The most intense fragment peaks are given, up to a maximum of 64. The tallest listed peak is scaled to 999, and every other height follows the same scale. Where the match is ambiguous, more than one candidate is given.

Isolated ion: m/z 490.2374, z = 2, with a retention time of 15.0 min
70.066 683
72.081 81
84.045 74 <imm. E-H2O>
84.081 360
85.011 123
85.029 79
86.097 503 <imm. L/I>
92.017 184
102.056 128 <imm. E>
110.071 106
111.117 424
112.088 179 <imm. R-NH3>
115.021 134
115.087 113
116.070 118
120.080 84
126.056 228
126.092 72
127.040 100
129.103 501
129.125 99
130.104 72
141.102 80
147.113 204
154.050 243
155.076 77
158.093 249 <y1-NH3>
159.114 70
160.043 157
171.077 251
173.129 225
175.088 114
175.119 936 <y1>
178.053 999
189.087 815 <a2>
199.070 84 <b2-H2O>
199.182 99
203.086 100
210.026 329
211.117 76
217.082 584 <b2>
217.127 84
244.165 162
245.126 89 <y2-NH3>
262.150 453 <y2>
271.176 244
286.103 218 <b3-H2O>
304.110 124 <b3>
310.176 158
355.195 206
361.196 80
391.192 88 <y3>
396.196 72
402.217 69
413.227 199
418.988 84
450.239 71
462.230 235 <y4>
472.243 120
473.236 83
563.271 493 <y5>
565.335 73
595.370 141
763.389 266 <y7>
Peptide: SESLTAESR
Probability correct: 99%
Could also be: none found
Modifications: none
Calculated mass: 978.4618 Da
Precursor error: -1.6 ppm
From protein: HECT-type E3 ubiquitin transferase (Herc1, E9PZP8)
Residues: 1489-1497
Species: Mus musculus
Measured neutral mass: 978.460 Da

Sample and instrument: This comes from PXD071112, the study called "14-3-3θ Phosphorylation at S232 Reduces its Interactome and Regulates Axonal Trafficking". The analysed material came from Mus musculus. Sample conditions: material: cerebral cortex; genotype: 14-3-3θ S232A knock-in; sex: female; time: 3 months of age; extract: anti-14-3-3θ immunoprecipitation. The proteins had been digested by trypsin. Fragment spectra were generated by HCD and measured on LTQ Orbitrap Velos.